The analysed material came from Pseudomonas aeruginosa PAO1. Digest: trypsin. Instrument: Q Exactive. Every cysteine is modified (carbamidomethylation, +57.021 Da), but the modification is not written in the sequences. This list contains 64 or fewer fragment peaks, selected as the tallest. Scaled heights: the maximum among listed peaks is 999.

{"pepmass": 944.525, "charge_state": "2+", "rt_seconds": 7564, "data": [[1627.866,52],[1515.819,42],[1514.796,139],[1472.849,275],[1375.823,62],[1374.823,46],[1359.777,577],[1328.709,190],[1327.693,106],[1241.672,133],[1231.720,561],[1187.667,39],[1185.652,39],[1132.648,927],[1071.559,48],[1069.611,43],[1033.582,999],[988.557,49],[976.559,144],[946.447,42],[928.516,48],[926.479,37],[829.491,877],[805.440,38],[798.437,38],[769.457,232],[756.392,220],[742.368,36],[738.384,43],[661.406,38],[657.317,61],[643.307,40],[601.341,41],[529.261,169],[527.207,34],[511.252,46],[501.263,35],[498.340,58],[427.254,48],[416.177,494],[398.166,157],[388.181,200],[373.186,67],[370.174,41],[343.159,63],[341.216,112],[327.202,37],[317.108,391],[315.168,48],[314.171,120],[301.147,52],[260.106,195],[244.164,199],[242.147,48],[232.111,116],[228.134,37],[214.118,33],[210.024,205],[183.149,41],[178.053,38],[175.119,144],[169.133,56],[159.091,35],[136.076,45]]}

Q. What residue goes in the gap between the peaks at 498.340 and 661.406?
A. The observed gap, 163.066, agrees with the residue mass of tyrosine (Y), 163.063.

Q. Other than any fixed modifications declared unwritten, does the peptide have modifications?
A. No, none.

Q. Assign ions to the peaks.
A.
498.340: y4
661.406: y5 +Y
829.491: y7 +PA
976.559: y8 +F
1033.582: y9 +G
1132.648: y10 +V
1231.720: y11 +V
1359.777: y12 +Q
1472.849: y13 +I
317.108: b4
416.177: b5 +V
529.261: b6 +I
657.317: b7 +Q
756.392: b8 +V
398.166: b5-H2O
511.252: b6-H2O
738.384: b8-H2O
388.181: a5
501.263: a6
214.118: int. GGV
228.134: int. QV
242.147: int. IQ
327.202: int. QVV
341.216: int. VIQ
373.186: int. GFPA
601.341: int. PAYLR
136.076: imm(Y)

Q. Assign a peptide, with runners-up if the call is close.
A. DSGGVIQVVGFPAYLRPL [near certain, 99%]